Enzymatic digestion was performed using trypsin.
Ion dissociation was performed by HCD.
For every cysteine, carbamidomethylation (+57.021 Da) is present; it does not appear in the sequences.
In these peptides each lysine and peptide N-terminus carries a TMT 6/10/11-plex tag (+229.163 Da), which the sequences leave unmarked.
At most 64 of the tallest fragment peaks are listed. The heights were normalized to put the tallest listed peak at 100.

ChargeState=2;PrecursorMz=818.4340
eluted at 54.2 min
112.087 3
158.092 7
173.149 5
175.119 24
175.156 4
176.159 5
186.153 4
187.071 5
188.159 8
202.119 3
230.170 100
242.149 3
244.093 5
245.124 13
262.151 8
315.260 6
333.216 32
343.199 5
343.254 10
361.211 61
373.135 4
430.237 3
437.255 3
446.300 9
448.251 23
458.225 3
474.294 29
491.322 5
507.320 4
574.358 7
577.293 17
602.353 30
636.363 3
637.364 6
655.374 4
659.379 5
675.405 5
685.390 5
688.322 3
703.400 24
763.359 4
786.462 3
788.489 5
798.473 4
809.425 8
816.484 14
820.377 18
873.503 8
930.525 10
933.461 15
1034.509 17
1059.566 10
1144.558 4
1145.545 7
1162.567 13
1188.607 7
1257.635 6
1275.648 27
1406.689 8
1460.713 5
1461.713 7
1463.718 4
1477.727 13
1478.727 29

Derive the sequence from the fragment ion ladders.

Precursor m/z 818.4340 at 2+ works out to 1634.853 Da neutral mass.

y ions in order from the C-terminus, measured from water plus a proton (19.018):
y1 175.119: +156.101 = R
y2 262.151: +87.032 = S
y4 448.251: +186.100 = maybe S + V; order not shown
y5 577.293: +129.042 = E
y? 763.359: +186.066 = maybe W, or A + D, or E + G; order not shown
y? 820.377: +57.018 = G
y? 933.461: +113.084 = L/I
y? 1034.509: +101.048 = T
y? 1162.567: +128.058 = Q
Subtracting the last y ion from MH+: 473.29 = maybe F + P, or L/I + M, after taking off the terminal +229.16; order not shown

From the N-terminus, the b series, with one proton (1.007) as its origin:
b1 361.211: +360.204 = M with the terminal +229.16
b2 474.294: +113.083 = L/I
b3 602.353: +128.059 = Q
b4 703.400: +101.047 = T
b5 816.484: +113.084 = L/I
b6 873.503: +57.019 = G
b7 930.525: +57.022 = G
b8 1059.566: +129.041 = E
b9 1188.607: +129.041 = E
b10 1275.648: +87.041 = S
Taking water and the last b ion from MH+ leaves 342.20 = an open gap

Between the cleavages of b 1275.648 and y 262.151, by the precursor mass: 99.07 = V

MLQTLGGEESVSR, calculated mass 1634.850 Da, is the peptide that was matched. Note that the steps do not separate L from I.

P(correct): 99%
Fragment matches: y1 175.119, y2 262.151, y4 448.251, y5 577.293, y7 763.359, y8 820.377, y9 933.461, y10 1034.509, y11 1162.567, b1 361.211, b2 474.294, b3 602.353, b4 703.400, b5 816.484, b6 873.503, b7 930.525, b8 1059.566, b9 1188.607, b10 1275.648, y1-NH3 158.092, y2-NH3 245.124, y4-H2O 430.237, y6-H2O 688.322, y9-H2O++ 458.225, y11-H2O 1144.558, y11-NH3 1145.545, b4-H2O 685.390, b5-H2O 798.473, b10-H2O 1257.635, a1 333.216, a2 446.300, a3 574.358, a4 675.405, a5 788.489, precursor-H2O++ 809.425, internal GE 187.071, internal LQ 242.149, internal GGE 244.093, internal LQT 343.199, internal GGEE 373.135, Imm-R-NH3 112.087, intact tag 230.170